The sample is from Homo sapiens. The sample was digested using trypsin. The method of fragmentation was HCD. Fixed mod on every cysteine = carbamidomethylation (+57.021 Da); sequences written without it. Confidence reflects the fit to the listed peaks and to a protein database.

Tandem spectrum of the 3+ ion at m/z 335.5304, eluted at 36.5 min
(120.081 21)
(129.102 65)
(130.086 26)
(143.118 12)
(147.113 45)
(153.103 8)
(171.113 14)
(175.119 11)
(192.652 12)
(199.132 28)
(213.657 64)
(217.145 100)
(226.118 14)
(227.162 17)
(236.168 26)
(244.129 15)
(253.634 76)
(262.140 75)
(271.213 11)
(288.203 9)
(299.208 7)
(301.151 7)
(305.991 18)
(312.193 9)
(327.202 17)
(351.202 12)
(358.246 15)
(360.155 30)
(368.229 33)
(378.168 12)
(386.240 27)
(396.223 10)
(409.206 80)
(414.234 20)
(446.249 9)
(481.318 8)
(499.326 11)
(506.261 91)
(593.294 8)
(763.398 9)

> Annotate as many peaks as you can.
mz,ion
120.081,immonium F
129.102,y1-H2O+
130.086,y1-NH3+
143.118,int. GL-CO
147.113,y1+
171.113,int. GL
244.129,y2-H2O+
253.634,y4++
262.140,y2+
271.213,a3+
299.208,b3+
360.155,int. PFD
386.240,int. KGLS
409.206,y3+
446.249,y8++
481.318,b5-H2O+
499.326,b5+
506.261,y4+
593.294,y5+
763.398,y7+

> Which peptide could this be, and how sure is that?
IKGLSPFDK - 0.99

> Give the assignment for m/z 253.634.
m/z 253.634 = y4++; the last 4 residues (PFDK), charge 2+.

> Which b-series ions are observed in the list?
b3 and b5.

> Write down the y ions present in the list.
y1, y2, y3, y4, y5, y7 and y8.

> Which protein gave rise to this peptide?
Coiled-coil domain-containing protein 93 (CCDC93, Q567U6), residues 44 to 52.